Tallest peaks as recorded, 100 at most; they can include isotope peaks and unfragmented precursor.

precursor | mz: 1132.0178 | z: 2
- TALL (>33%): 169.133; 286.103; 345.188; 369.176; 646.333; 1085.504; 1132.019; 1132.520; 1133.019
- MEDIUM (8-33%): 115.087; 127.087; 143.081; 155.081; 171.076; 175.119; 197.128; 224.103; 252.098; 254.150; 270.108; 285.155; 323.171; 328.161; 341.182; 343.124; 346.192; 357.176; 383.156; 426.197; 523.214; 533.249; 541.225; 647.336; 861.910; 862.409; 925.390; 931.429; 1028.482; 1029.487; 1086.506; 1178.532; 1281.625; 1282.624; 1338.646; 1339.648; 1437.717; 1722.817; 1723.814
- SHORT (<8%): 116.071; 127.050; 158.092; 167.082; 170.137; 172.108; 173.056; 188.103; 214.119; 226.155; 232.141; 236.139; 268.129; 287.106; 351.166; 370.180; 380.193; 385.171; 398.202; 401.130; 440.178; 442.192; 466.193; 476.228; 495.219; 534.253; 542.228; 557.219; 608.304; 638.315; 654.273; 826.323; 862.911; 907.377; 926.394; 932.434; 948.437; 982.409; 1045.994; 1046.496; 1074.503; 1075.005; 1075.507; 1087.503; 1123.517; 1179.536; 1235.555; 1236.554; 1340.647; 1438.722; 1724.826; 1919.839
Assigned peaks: y1 +R (175.119); y2 +G (232.141); y3 +P[Oxidation] (345.188); y4 +M (476.228); y5 +G (533.249); y6 +I (646.333); y9 +P[Oxidation]GD (931.429); y10 +P (1028.482); y11 +G (1085.504); y13 +PV (1281.625); y14 +G (1338.646); y15 +V (1437.717); y18 +P[Oxidation]GD (1722.817); y18^2+ (861.910); y22^2+ (1045.994); y23^2+ +G (1074.503); b2 +DG (173.056); b3 +P (270.108); b4 +V (369.176); b5 +G (426.197); b6 +D (541.225); b7 +P[Oxidation] (654.273); b9 +GD (826.323); b10 +V (925.390); b11 +G (982.409); b13 +PV (1178.532); b14 +G (1235.555); y1-17 (158.092); y3-17 (328.161); b3-18 (252.098); b4-18 (351.166); b6-18 (523.214); b10-18 (907.377); a4 (341.182); a5 (398.202); prec^2+ (1132.019); internal GP-28 (127.087); internal P[Oxidation]G-28 (143.081); internal GP (155.081); internal PV-28 (169.133); internal P[Oxidation]G (171.076); internal PV (197.128); internal GPV (254.150); internal GPP[Oxidation] (268.129); internal GDP[Oxidation] (286.103); internal GDP[Oxidation]G (343.124); internal PP[Oxidation]GD (383.156); internal VGDP[Oxidation] (385.171); internal DP[Oxidation]GD (401.130); internal P[Oxidation]GDVG (442.192); internal PV-28 isotope (170.137); internal GDP[Oxidation] isotope (287.106); y3 isotope (346.192); b4 isotope (370.180); y5 isotope (534.253); b6 isotope (542.228); y6 isotope (647.336); y18^2+ isotope (862.409); y18^2+ 2nd isotope (862.911); b10 isotope (926.394); y9 isotope (932.434); y10 isotope (1029.487); y22^2+ isotope (1046.496); y23^2+ isotope (1075.005); y23^2+ 2nd isotope (1075.507); y11 isotope (1086.506); y11 2nd isotope (1087.503); prec^2+ isotope (1132.520); prec^2+ 2nd isotope (1133.019); b13 isotope (1179.536); b14 isotope (1236.554); y13 isotope (1282.624); y14 isotope (1339.648); y14 2nd isotope (1340.647); y15 isotope (1438.722); y18 isotope (1723.814); y18 2nd isotope (1724.826)
Interpretation: DGPVGDP[Oxidation]GDVGPVGPP[Oxidation]GDIGMP[Oxidation]GR (strong, 90%)
Mass error: -0.5 ppm
Explained intensity: 89%
Measured neutral mass: 2262.021 Da
Residues the ladder does not order: G8-D9, P12-V13, P16-D18

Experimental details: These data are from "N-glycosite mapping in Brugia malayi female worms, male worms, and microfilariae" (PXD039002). The material is from Brugia malayi. Recorded for this sample: material: microfilariae; time: microfilariae; treatment: PNGase F deglycosylation in 18O water; extract: total tryptic peptides (no enrichment). Peptides were generated by digestion with trypsin. Mass spectrometer Q Exactive, fragmentation HCD.